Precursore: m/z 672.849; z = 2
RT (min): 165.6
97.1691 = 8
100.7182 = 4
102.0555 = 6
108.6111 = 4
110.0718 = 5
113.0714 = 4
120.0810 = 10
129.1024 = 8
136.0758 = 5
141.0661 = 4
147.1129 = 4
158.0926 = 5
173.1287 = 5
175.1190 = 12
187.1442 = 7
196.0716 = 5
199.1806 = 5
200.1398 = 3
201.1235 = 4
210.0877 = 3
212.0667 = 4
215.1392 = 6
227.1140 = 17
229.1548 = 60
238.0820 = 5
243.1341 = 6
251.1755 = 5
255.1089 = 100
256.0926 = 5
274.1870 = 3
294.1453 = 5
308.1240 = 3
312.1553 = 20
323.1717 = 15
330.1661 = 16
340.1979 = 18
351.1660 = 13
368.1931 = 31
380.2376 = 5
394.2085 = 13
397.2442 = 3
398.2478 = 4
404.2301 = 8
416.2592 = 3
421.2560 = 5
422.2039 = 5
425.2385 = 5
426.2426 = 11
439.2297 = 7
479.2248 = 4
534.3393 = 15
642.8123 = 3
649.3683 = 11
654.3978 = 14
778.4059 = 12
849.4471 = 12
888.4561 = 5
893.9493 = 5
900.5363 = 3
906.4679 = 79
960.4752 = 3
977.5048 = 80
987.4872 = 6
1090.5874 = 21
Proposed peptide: [Delta:H(2)C(2)]-NNLAGAEDLFVR (confidence 65%)
Neutral mass: 1343.683 Da
Peak labels: 255.1089 b(2), 977.5048 y(9), 906.4679 y(8), 368.1931 b(3), 1090.5874 y(10), 340.1979 a(3), 227.1140 a(2), 534.3393 y(4), 351.1660 b(3)-NH3, 175.1190 y(1), 778.4059 y(6), 849.4471 y(7), 649.3683 y(5), 120.0810 imm. F, 404.2301 y(3)-NH3, 439.2297 b(4), 102.0555 imm. E, 238.0820 b(2)-NH3, 421.2560 y(3), 158.0926 y(1)-NH3, 422.2039 b(4)-NH3, 888.4561 y(8)-H2O, 141.0661 b(1), 479.2248 b(5)-NH3, 113.0714 a(1), 274.1870 y(2), 960.4752 y(9)-NH3

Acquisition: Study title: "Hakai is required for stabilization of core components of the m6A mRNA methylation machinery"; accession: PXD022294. The analysed material came from Drosophila melanogaster. Sample conditions: strain: S2R+; material: cells; genotype: control knockdown (lacZ dsRNA). Protease: trypsin. Instrument used: Q Exactive Plus. Fragmentation used: HCD.